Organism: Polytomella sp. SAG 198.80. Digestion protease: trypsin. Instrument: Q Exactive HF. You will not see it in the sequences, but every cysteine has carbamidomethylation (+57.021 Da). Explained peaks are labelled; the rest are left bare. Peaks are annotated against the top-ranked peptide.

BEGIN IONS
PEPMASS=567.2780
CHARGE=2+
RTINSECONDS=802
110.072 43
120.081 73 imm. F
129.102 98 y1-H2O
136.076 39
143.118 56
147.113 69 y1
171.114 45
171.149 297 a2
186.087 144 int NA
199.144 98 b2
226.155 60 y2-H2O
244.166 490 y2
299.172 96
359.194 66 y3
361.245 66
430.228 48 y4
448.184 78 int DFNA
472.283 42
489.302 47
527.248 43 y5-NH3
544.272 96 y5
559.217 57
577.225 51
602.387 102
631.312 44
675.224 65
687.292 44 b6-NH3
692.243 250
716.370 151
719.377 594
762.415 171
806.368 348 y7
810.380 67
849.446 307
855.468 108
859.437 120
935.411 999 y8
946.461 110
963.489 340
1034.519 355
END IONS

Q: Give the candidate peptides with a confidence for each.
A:
  VVEDFNADPK [99%]

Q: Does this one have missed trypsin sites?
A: None were missed.

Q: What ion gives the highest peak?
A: mz=935.411; ion=y8; description=the last 8 residues (EDFNADPK), charge 1+

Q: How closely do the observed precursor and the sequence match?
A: The calculated m/z equals 567.2773; accordingly, the error equals +1.2 ppm.